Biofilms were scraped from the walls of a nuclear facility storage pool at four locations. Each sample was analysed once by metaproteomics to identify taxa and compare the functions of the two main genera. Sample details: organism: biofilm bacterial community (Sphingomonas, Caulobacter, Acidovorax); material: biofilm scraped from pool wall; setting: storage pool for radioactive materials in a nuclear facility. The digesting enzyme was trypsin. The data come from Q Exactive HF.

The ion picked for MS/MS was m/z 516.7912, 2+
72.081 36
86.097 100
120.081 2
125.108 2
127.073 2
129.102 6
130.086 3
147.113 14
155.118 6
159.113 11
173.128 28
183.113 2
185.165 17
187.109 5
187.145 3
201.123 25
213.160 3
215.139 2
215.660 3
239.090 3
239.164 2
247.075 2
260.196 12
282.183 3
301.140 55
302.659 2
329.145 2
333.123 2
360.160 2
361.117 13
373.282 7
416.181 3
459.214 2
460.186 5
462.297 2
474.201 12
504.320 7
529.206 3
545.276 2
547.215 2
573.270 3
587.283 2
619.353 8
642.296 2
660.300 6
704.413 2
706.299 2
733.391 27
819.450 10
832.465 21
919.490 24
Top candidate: LSVNDMLIK (0.99)
Molecular formula: C45H81N11O14S | Calculated mass: 1031.5685 Da | Precursor mass error: -0.6 ppm | Share of listed intensity explained: 74% | Neutral mass: 1031.568 Da
Matched peaks: immonium L/I 86.097, immonium V 72.081, a2+ 173.128, y6+ 733.391, b2+ 201.123, y8+ 919.490, y7+ 832.465, y1+ 147.113, internal NDM 361.117, y2+ 260.196, internal NDML 474.201, internal SV-CO 159.113, y5+ 619.353, y4+ 504.320, y3+ 373.282, b6+ 660.300, y1-H2O+ 129.102, internal VNDM 460.186, internal SV 187.109, y1-NH3+ 130.086, b3-H2O+ 282.183, internal DML 360.160, b6-H2O+ 642.296, internal VND 329.145, internal DM 247.075, b2-H2O+ 183.113